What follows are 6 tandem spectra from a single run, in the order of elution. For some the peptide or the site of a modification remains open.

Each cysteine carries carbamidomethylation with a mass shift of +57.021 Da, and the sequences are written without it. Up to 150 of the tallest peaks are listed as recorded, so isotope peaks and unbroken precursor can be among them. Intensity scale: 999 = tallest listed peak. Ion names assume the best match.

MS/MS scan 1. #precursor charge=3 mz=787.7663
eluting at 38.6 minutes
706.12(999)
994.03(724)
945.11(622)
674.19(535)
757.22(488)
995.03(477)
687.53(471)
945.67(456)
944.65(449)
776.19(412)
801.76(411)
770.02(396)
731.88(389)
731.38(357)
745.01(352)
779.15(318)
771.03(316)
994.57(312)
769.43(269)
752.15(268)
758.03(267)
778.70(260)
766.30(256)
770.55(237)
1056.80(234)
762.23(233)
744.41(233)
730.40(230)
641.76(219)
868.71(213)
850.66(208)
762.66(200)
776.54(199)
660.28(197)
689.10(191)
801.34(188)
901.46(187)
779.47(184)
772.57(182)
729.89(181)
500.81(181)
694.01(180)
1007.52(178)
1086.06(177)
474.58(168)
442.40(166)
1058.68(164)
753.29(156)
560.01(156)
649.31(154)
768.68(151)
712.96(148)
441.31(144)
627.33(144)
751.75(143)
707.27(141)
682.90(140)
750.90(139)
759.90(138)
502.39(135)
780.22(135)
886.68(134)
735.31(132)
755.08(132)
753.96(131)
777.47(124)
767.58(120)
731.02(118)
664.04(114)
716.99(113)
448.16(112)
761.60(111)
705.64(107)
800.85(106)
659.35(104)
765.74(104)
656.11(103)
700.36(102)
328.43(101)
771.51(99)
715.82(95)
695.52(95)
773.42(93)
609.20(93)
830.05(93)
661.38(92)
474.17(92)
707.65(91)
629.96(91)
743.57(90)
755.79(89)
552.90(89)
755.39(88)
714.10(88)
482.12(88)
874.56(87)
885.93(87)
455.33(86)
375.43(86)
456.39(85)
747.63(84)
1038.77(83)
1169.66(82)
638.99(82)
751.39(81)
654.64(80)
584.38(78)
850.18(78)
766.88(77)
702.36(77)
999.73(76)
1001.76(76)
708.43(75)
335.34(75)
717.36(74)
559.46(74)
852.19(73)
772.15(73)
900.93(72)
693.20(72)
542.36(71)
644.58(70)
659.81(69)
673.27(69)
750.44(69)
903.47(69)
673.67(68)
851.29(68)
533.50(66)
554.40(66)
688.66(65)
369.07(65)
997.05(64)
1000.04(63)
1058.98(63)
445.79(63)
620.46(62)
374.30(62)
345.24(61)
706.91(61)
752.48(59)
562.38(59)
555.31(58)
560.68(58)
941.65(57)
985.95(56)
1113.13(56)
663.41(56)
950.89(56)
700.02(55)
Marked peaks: 345.24 y3 | 687.53 y7 | 757.22 y15++ | 850.66 y17++ | 944.65 y19++ | 994.03 y20++ | 474.17 b4 | 761.60 b7 | 886.68 b17++ | 688.66 y7 M+1
Proposed peptide: VFKVSTVSTSPIDGQKPGTSGLR, probability 0.99
Monoisotopic mass: 2360.2700 Da
Error: +3.0 ppm
Cleavages seen: 8 of 22
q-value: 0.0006
Observed mass: 2360.277 Da

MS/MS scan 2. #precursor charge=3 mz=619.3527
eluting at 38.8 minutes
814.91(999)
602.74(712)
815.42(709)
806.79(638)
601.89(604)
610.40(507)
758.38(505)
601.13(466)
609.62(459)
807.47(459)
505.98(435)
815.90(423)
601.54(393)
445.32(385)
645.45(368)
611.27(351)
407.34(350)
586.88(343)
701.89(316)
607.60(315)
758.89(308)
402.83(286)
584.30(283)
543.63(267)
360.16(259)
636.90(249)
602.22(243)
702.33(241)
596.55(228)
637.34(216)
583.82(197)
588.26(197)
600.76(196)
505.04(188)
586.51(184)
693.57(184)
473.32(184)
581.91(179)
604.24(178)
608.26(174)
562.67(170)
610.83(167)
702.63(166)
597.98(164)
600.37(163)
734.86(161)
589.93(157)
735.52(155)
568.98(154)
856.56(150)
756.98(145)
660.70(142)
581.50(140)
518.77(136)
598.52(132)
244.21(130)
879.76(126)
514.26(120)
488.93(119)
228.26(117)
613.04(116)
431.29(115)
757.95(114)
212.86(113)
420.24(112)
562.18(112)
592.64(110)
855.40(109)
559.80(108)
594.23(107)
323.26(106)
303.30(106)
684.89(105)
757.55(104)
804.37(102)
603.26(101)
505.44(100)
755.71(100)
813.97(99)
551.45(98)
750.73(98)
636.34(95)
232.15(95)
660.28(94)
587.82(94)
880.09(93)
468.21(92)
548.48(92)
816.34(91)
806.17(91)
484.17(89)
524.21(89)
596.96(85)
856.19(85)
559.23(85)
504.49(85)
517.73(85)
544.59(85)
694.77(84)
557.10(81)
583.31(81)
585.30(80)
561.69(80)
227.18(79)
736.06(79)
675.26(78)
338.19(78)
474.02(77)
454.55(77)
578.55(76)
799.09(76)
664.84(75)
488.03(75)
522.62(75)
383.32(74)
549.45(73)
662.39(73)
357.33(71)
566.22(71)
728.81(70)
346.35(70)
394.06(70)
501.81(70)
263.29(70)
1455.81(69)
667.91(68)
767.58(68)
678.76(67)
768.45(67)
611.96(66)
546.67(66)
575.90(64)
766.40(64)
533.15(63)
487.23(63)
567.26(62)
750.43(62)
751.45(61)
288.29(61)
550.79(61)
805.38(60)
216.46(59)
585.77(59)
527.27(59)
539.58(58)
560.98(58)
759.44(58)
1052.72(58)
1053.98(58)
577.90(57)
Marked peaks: 232.15 y2 | 303.30 y3 | 431.29 y4 | 675.26 y6 | 338.19 y6++ | 804.37 y7 | 402.83 y7++ | 524.21 y9++ | 581.50 y10++ | 645.45 y11++ | 701.89 y12++ | 758.38 y13++ | 505.98 y13+++ | 814.91 y14++ | 228.26 b2 | 1052.72 b9 | 323.26 b3-H2O | 805.38 y7 M+1
Proposed peptide: VKLLIQNQDEMLKAGR, probability 0.50 / VKLLIQNQDEMIKAGR, probability 0.50
The I/L forms fit the peaks equally well.
Observed mass: 1855.036 Da

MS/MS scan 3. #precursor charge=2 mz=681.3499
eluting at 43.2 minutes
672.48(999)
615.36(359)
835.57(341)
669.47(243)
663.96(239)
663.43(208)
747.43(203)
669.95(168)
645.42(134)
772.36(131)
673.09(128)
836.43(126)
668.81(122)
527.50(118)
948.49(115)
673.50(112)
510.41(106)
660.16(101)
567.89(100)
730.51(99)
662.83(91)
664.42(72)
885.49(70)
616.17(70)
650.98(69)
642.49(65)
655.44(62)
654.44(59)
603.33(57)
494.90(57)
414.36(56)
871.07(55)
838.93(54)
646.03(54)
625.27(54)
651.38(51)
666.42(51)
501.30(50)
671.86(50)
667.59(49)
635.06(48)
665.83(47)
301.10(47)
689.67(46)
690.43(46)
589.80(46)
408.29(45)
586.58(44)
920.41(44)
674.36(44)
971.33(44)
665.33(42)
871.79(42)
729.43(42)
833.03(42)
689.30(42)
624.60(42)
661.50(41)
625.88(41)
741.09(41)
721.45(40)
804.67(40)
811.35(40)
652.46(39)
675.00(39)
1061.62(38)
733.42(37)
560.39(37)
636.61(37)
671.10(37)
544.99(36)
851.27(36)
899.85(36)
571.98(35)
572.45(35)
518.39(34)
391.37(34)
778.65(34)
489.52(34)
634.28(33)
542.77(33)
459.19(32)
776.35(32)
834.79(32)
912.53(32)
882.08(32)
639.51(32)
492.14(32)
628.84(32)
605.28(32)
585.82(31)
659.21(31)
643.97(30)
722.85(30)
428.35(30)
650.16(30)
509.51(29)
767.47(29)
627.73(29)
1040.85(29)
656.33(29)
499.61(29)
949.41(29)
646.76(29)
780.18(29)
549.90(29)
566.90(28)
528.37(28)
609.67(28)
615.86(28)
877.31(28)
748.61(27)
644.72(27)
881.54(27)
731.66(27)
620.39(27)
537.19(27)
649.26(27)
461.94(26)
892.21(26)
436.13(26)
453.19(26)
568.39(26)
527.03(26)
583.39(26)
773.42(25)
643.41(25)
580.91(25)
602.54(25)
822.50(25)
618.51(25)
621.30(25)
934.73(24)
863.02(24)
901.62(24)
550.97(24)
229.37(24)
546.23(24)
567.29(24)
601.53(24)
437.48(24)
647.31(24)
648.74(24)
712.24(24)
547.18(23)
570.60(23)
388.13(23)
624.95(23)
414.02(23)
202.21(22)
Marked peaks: 518.39 y5 | 615.36 y6 | 835.57 y8 | 948.49 y9 | 1061.62 y10 | 202.21 b2 | 414.36 b4 | 527.50 b5 | 690.43 b6 | 747.43 b7 | 510.41 b5-NH3 | 730.51 b7-NH3 | 528.37 b5 M+1 | 731.66 b7-NH3 M+1 | 748.61 b7 M+1 | 836.43 y8 M+1 | 949.41 y9 M+1
Proposed peptide: SNVLLYGPPGCGK, probability 0.99
Monoisotopic mass: 1360.6809 Da
Error: +3.2 ppm
Cleavages seen: 7 of 12
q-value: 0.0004
Observed mass: 1360.685 Da

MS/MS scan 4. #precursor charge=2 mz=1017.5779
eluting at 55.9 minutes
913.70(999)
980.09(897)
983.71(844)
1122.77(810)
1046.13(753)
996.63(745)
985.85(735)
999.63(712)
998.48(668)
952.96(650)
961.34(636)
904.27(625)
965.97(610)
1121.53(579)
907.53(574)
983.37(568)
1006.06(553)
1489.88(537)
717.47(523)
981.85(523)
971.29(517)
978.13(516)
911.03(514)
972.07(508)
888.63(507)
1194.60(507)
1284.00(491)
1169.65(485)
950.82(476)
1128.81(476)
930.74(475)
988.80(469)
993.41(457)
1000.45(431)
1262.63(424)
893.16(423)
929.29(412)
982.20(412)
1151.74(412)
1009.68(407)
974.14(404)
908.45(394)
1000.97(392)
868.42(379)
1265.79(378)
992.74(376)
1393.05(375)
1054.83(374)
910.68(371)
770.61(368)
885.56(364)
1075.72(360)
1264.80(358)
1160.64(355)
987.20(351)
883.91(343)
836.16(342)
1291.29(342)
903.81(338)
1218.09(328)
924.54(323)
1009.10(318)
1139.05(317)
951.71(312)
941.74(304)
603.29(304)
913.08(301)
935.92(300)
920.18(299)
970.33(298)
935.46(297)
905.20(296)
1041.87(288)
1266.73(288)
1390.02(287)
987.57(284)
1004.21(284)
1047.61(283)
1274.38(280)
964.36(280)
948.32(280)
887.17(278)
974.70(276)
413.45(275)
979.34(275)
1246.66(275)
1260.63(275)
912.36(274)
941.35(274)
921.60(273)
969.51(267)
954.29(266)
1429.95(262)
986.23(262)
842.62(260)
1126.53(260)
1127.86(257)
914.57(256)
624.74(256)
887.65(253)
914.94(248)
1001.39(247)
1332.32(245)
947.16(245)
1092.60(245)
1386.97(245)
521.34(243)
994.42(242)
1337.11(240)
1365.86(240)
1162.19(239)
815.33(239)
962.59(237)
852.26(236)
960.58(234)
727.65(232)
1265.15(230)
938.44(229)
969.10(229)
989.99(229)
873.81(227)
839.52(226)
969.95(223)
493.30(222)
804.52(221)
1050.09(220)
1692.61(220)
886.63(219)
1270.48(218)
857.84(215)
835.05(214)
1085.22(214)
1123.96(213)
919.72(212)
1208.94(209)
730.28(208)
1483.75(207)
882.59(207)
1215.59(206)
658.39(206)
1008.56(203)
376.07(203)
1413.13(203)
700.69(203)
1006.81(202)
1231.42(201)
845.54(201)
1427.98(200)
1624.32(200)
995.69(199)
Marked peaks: 717.47 y7 | 913.70 y9 | 1127.86 y11 | 1264.80 y12 | 1393.05 y13 | 961.34 y19++ | 770.61 b8 | 907.53 b9 | 1121.53 b11 | 1008.56 p-H2O++ | 908.45 b9 M+1 | 914.57 y9 M+1
Proposed peptide: IIMAAAAQHLTPVTLELGGK, probability 0.90
Monoisotopic mass: 2033.1343 Da
Error: +3.4 ppm
Cleavages seen: 6 of 19
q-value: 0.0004
Observed mass: 2033.141 Da

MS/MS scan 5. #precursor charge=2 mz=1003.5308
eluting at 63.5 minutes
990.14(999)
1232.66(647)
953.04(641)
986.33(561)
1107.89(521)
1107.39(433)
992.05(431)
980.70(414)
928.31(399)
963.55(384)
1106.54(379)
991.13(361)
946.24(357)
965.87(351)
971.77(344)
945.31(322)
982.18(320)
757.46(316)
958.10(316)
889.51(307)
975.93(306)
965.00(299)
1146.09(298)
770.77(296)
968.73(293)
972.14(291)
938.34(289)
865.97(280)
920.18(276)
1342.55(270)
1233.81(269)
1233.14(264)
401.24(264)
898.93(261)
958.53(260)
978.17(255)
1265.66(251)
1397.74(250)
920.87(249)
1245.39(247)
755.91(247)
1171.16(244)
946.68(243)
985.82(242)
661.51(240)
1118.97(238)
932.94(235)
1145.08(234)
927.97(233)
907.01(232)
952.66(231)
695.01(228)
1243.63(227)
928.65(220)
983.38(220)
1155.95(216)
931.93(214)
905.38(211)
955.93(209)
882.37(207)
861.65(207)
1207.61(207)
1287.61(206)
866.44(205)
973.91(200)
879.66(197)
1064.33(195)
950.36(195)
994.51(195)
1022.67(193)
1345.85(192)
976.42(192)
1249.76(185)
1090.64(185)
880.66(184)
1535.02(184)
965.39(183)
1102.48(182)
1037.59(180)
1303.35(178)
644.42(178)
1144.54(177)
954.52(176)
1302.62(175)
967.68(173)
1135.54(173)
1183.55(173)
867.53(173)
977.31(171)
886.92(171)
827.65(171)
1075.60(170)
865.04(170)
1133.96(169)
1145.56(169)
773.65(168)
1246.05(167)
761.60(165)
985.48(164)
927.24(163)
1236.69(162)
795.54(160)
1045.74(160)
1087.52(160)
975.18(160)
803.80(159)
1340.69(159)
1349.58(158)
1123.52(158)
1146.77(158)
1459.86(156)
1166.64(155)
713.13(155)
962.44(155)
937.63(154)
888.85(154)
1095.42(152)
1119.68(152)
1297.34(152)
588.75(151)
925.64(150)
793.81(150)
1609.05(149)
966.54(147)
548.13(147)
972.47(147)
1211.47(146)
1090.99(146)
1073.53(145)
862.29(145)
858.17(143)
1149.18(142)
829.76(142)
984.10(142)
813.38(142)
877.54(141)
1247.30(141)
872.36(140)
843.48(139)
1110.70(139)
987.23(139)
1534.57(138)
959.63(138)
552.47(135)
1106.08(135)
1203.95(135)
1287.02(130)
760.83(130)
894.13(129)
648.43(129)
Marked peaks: 401.24 y3 | 770.77 y8 | 928.65 y10 | 1232.66 y13 | 1345.85 y14 | 661.51 b6 | 861.65 b8 | 1236.69 b12 | 644.42 b6-NH3 | 757.46 b7-NH3 | 843.48 b8-H2O
Proposed peptide: YANQALLSGCSAGGLAAILR, probability 0.90
Monoisotopic mass: 2005.0415 Da
Error: +2.8 ppm
Cleavages seen: 6 of 19
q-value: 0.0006
Observed mass: 2005.047 Da

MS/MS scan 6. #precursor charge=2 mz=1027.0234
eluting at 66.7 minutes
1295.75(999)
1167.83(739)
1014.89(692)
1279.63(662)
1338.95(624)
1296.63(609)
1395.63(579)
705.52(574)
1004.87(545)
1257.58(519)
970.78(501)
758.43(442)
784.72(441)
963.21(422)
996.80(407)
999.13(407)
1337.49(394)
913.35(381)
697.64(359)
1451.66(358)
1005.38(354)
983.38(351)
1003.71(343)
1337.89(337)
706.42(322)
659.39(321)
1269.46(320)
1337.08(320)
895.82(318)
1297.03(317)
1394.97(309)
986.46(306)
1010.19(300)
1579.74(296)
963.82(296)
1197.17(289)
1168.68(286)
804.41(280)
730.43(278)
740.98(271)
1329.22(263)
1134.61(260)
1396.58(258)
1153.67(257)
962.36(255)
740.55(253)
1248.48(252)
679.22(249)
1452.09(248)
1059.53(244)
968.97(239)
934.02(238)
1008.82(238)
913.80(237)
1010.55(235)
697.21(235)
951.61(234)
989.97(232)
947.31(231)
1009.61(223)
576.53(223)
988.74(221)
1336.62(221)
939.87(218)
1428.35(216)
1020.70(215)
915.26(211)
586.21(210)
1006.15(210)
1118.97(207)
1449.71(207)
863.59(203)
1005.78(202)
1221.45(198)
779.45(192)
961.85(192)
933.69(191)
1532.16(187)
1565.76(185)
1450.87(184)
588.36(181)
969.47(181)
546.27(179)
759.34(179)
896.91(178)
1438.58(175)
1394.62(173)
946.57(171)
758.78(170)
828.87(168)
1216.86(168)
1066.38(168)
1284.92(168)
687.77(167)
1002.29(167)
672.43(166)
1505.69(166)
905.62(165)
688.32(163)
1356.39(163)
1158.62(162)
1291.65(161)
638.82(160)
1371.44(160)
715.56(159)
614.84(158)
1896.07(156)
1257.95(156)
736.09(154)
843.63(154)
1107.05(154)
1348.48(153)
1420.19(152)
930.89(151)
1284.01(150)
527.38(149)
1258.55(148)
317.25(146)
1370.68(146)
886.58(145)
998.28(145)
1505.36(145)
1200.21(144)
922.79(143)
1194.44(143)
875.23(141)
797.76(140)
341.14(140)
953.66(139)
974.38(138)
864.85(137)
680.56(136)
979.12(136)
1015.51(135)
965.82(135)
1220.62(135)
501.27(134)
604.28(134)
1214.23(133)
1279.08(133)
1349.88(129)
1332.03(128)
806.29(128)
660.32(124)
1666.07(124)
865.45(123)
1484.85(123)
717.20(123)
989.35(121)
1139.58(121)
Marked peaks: 317.25 y3 | 576.53 y6 | 705.52 y7 | 804.41 y8 | 1020.70 y10 | 1167.83 y11 | 1295.75 y12 | 1394.97 y13 | 546.27 b6 | 659.39 b7 | 758.43 b8 | 886.58 b9 | 1134.61 b11 | 740.55 b8-H2O | 660.32 b7 M+1 | 706.42 y7 M+1 | 1168.68 y11 M+1 | 1296.63 y12 M+1
Proposed peptide: AAGFQALVQFTDVETASAAR, probability 0.90
Monoisotopic mass: 2052.0276 Da
Error: +2.3 ppm
Cleavages seen: 10 of 19
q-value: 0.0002
Observed mass: 2052.032 Da

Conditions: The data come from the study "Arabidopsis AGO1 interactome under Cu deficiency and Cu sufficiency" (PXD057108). Sample source (organism): Arabidopsis thaliana. Sample conditions: strain: Col-0; material: seedlings; time: 12 days growth; extract: Strep-Tactin affinity purification of TST-AGO1 complexes. The digestion used trypsin. Setup: Orbitrap Fusion, CID. Fragment tolerance: 0.5 m/z.